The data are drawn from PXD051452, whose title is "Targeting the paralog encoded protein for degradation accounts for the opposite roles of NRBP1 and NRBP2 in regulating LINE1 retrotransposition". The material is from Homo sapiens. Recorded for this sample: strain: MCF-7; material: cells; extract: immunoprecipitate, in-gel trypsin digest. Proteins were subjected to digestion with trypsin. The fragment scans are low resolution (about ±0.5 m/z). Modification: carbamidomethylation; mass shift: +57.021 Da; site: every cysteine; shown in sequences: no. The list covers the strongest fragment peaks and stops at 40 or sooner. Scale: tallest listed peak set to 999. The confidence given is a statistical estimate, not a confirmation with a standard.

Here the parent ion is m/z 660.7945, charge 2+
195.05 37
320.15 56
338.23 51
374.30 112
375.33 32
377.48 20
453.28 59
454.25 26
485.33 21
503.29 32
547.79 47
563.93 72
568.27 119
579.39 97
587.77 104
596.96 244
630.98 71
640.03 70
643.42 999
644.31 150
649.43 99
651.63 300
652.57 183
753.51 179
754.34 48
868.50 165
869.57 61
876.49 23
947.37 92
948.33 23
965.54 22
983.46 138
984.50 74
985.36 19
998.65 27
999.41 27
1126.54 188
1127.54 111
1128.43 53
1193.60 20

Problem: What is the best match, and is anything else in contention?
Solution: GHE[Methyl]DDSYEARK - strong

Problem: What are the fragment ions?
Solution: 651.63 = p-H2O²⁺; 1126.54 = y(9); 753.51 = y(6); 868.50 = y(7); 983.46 = y(8); 568.27 = b(5); 374.30 = y(3); 1127.54 = y(9)+i; 587.77 = b(10)²⁺; 649.43 = y(5)-NH3; 947.37 = b(8); 984.50 = y(8)+i; 563.93 = y(9)²⁺; 869.57 = y(7)+i; 453.28 = b(4); 320.15 = b(3)-H2O; 338.23 = b(3); 754.34 = y(6)+i; 195.05 = b(2); 503.29 = y(4); 375.33 = y(3)+i; 948.33 = b(8)+i; 965.54 = y(8)-H2O; 485.33 = y(4)-H2O; 377.48 = y(6)²⁺

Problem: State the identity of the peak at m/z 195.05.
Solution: At m/z 195.05: b(2), corresponding to the first 2 residues (GH), charge 1+.

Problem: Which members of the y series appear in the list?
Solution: y3, y4, y6, y7, y8 and y9.

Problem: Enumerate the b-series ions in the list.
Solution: b2, b3, b4, b5, b8 and b10.

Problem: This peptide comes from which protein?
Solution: Activity-dependent neuroprotector homeobox protein (ADNP, Q9H2P0), residues 758 to 768.